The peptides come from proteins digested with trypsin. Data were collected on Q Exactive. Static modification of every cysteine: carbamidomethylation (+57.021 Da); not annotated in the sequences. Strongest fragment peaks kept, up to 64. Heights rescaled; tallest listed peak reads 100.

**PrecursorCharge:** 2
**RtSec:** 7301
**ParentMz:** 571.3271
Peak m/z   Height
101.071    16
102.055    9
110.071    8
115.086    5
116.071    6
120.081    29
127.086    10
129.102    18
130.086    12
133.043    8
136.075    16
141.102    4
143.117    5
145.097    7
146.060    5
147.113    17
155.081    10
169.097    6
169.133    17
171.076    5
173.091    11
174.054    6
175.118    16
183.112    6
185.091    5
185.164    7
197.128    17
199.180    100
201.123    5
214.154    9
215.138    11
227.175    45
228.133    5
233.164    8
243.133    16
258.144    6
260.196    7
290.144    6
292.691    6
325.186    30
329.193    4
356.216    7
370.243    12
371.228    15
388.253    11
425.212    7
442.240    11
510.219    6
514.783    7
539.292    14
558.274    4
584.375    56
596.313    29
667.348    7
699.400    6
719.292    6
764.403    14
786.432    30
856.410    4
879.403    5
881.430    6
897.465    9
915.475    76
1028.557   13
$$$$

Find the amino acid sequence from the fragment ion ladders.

Precursor record: m/z 571.3271 | charge 2+ | neutral mass 1140.640 Da.

Start at 19.018 (water plus a proton) and follow the y series from the C-terminus:
y1 147.113: +128.095 = K
y2 260.196: +113.083 = L/I
y3 388.253: +128.057 = Q
y5 584.375: +196.122 = a gap consistent with P + V
y6 699.400: +115.025 = D
y7 786.432: +87.032 = S
y8 915.475: +129.043 = E
y9 1028.557: +113.082 = L/I
The last y ion falls 113.09 short of MH+, which corresponds to L/I

b ladder (N-terminus first), start = proton (1.007):
b2 227.175: +226.168 = a mass that would fit L/I + L/I
b3 356.216: +129.041 = E
b5 558.274: +202.058 = a gap consistent with A + M, or D + S

These steps get as far as LLESD[196.122]QLK, leaving the gaps open. L is written for L/I.

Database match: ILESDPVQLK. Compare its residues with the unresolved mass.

196.122 Da is PV, whose residues add up to 196.121.
Calculated mass 1140.639 Da; observed 1140.640 Da.

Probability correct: 99%
Peaks accounted for:
y(1) 147.113
y(2) 260.196
y(3) 388.253
y(5) 584.375
y(5)^2 292.691
y(6) 699.400
y(7) 786.432
y(8) 915.475
y(9) 1028.557
y(9)^2 514.783
b(2) 227.175
b(3) 356.216
b(5) 558.274
y(1)-H2O 129.102
y(1)-NH3 130.086
y(3)-H2O 370.243
y(3)-NH3 371.228
y(8)-H2O 897.465
a(2) 199.180
int. PV-CO 169.133
int. PV 197.128
int. LE-CO 215.138
int. VQ 228.133
int. LE 243.133
int. PVQ 325.186
Q immonium 101.071
E immonium 102.055